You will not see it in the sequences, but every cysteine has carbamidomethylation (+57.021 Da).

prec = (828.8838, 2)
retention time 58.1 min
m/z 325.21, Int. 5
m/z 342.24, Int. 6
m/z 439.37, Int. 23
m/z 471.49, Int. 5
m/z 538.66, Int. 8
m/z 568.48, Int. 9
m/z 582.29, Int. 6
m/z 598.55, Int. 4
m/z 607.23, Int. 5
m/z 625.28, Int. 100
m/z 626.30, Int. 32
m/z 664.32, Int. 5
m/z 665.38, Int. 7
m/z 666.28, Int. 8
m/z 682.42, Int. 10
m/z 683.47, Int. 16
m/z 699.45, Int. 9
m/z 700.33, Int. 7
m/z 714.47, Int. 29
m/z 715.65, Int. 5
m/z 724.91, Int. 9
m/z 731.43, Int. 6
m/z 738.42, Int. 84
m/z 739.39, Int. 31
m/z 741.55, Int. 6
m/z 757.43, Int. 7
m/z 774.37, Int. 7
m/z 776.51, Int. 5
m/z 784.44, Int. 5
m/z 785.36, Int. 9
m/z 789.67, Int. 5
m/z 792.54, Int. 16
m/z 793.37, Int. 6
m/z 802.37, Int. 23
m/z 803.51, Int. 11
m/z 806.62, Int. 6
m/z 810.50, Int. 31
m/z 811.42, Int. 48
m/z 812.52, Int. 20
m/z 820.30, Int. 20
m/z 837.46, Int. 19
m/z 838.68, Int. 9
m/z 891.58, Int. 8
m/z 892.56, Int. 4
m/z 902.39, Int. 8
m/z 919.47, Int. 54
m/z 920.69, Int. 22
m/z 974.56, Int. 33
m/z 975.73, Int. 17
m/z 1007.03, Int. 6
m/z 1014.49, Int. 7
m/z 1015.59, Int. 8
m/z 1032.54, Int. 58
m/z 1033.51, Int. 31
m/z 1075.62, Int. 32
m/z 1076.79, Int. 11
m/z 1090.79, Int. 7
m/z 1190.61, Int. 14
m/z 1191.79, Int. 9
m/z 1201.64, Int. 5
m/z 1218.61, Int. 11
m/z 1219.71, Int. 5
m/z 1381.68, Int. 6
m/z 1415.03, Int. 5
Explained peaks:
439.37,y3
568.48,y4
625.28,y5
738.42,y6
837.46,y7
974.56,y8
1075.62,y9
538.66,y9^2
1190.61,y10
724.91,y13^2
582.29,b6
683.47,b7
919.47,b9
1032.54,b10
1218.61,b12
1381.68,b13
665.38,b7-H2O
666.28,b7-NH3
802.37,b8-H2O
902.39,b9-NH3
1014.49,b10-H2O
1015.59,b10-NH3
1201.64,b12-NH3
325.21,a4
626.30,y5+i
739.39,y6+i
803.51,b8-H2O+i
975.73,y8+i
1033.51,b10+i
1076.79,y9+i
1191.79,y10+i
1219.71,b12+i
Leading candidate: (-17.03)-QPGSNDTHVIGEYTR, 0.99
Modifications: cyclisation to pyroglutamate on the N-terminus; Calculated mass: 1655.7540 Da; Mass error: -0.6 ppm; Matched intensity: 67%; Bonds covered: 10 of 14; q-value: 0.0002; Residues whose order the peaks leave open: Q1-P2, G3-N5, T14-R15

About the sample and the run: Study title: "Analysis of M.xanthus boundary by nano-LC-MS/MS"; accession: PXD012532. The sample under study is from Myxococcus xanthus DK 1622. Enzyme: trypsin. The fragmentation method was CID, and the measurements were made on LTQ Orbitrap Velos. MS2 resolution: low (0.5 m/z tolerance).